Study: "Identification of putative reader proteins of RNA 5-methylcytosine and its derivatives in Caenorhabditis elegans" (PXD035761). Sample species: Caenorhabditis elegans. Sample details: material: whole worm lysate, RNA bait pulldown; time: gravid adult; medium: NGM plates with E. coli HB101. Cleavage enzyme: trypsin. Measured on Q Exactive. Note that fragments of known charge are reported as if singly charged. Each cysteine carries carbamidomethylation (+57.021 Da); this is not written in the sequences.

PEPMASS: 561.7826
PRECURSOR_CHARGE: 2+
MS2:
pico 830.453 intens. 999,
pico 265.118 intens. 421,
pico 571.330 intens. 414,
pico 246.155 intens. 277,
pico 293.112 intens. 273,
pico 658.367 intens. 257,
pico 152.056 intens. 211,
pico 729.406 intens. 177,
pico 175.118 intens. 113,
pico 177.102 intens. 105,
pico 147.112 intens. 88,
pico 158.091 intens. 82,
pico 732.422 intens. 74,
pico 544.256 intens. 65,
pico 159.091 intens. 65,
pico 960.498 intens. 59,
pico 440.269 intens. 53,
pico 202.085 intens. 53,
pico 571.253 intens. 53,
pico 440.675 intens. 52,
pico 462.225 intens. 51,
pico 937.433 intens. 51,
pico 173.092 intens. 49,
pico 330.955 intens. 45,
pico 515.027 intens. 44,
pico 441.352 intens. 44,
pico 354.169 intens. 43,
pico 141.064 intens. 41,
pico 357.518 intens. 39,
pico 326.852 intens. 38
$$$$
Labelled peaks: y1 (175.118), y4 (571.330), y5 (658.367), y6 (729.406), y7 (830.453), b2 (293.112), y1-NH3 (158.091), a2 (265.118), internal-TA (173.092), imm W (159.091)
Assignment: YETASPLWR
How sure: very strong, 99%
Modifications: none; Chemical formula: C52H75N13O15; Matched intensity: 66%; Bonds covered: 5 of 8; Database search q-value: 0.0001; Measured neutral mass: 1121.551 Da